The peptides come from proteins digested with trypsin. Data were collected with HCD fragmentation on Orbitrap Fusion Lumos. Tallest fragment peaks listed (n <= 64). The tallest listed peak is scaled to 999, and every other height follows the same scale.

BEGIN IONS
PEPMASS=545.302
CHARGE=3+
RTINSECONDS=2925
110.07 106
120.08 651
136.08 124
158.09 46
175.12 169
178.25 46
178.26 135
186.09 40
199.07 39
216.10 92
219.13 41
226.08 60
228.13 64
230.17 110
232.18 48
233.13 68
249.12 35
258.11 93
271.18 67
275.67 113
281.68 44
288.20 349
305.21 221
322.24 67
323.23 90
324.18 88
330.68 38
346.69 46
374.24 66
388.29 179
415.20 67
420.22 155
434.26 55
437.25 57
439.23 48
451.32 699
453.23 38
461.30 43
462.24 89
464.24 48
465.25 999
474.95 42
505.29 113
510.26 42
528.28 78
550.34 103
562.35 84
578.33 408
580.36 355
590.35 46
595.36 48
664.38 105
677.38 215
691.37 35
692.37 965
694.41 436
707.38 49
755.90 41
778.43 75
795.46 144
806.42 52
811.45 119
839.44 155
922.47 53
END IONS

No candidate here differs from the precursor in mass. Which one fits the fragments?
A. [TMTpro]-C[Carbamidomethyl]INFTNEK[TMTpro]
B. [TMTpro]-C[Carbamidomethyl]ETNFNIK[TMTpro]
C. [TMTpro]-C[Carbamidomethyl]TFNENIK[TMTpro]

[TMTpro]-C[Carbamidomethyl]INFTNEK[TMTpro], option A. b and y ion matches: 8 for A, 2 for B and 2 for C.

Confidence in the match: almost certain, 99%
Fragment ions:
- 451.32: y1
- 580.36: y2
- 694.41: y3
- 795.46: y4
- 465.25: b1
- 578.33: b2
- 692.37: b3
- 839.44: b4
- 562.35: y2-H2O
- 281.68: y2-H2O²⁺
- 677.38: y3-NH3
- 778.43: y4-NH3
- 922.47: b5-H2O
- 437.25: a1
- 550.34: a2
- 664.38: a3
- 811.45: a4
- 216.10: int. TN
- 228.13: int. IN
- 249.12: int. FT
- 120.08: F immonium
- 305.21: tag ion